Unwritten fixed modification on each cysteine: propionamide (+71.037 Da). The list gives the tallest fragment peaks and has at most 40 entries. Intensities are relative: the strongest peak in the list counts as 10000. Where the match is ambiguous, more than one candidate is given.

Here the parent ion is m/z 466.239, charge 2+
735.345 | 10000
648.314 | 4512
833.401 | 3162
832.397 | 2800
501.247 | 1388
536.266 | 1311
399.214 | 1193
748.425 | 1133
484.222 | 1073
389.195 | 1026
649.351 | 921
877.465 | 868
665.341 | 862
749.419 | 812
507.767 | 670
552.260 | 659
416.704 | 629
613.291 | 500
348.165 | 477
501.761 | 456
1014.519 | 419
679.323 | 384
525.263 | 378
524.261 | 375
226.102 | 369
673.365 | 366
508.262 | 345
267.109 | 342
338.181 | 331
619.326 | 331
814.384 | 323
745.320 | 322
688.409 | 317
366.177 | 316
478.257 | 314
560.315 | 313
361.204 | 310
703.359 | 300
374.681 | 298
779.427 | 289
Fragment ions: 338.181: y2, 501.247: y3, 648.314: y4, 735.345: y5, 832.397: y6, 416.704: y6^2, 484.222: y3-17, 814.384: y6-18
Top candidate: VPSFYYR 99%
Mods: none; Monoisotopic mass: 930.4600 Da; Matched intensity: 51%; Backbone bonds with an ion: 5 of 6; Protein match: Arf-GAP with dual PH domain-containing protein 1 (ADAP1, O75689); Precursor neutral mass: 930.463 Da; Order taken from the database: Y6-R7

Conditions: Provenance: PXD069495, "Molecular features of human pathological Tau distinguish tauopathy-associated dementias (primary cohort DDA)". Organism: Homo sapiens. The sample: material: cerebral cortex; clinical group: chronic traumatic encephalopathy; extract: sarkosyl-insoluble fraction. Digest: trypsin. MS used: timsTOF Pro.